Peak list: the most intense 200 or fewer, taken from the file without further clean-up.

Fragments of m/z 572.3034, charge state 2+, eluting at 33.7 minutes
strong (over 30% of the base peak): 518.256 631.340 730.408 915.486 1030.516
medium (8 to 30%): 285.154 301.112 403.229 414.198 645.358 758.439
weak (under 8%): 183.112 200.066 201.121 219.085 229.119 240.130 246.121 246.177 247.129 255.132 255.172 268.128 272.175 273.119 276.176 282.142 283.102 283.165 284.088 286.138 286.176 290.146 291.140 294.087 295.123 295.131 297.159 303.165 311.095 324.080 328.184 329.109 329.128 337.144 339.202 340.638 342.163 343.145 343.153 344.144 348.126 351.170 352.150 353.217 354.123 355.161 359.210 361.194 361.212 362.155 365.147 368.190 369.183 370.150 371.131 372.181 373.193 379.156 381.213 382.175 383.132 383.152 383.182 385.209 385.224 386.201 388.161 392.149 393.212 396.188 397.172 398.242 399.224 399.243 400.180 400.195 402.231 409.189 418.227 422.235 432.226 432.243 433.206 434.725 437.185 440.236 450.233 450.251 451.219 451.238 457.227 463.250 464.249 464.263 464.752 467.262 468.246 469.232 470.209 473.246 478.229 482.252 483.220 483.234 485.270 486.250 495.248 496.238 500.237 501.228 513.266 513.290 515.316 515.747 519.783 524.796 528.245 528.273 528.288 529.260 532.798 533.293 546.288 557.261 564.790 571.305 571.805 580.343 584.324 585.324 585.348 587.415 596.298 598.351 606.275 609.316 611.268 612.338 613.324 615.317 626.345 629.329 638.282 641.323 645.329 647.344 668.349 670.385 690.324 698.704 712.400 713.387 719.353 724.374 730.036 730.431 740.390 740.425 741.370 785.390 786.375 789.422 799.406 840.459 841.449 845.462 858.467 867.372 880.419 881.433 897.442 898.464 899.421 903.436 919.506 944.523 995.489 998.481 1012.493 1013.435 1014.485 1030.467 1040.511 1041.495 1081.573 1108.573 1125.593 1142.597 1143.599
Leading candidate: LDGQVLDLDR 0.99
Elemental formula: C48H82N14O18; Calculated mass: 1142.5932 Da; Mass error: -0.8 ppm; Intensity explained: 65%; Backbone bonds with an ion: 8 of 9; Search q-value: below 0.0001; Source protein: Threonine--tRNA ligase (thrS, B8GZS7); Protein positions: 40-49
Matched peaks: 201.121 a2 | 229.119 b2 | 268.128 b3-H2O | 273.119 y2-NH3 | 285.154 int(GQV) | 286.138 b3 | 290.146 y2 | 301.112 int(DGQ) | 328.184 int(VLD) | 344.144 int(DLD) | 386.201 y3-NH3 | 396.188 b4-H2O | 397.172 b4-NH3 | 398.242 int(GQVL) | 400.180 int(DGQV) | 403.229 y3 | 414.198 b4 | 457.227 int(LDLD) | 485.270 a5 | 496.238 b5-NH3 | 501.228 y4-NH3 | 513.266 b5 | 518.256 y4 | 598.351 a6 | 613.324 y5-H2O | 626.345 b6 | 631.340 y5 | 712.400 y6-H2O | 713.387 y6-NH3 | 730.408 y6 | 741.370 b7 | 840.459 y7-H2O | 858.467 y7 | 898.464 y8-NH3 | 915.486 y8 | 1030.516 y9 | 1143.599 precursor
Probable second peptide in the scan: NSWLVNADVK (2+, m/z 573.30): 388.161 b3 | 432.243 y4 | 546.288 y5 | 645.358 y6 | 758.439 y7 | 785.390 b7 | 944.523 y8

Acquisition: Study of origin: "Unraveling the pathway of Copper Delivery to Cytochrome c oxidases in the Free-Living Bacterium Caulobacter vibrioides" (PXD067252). organism=Caulobacter vibrioides NA1000. Protein digestion was performed with trypsin. Source instrument: timsTOF Pro.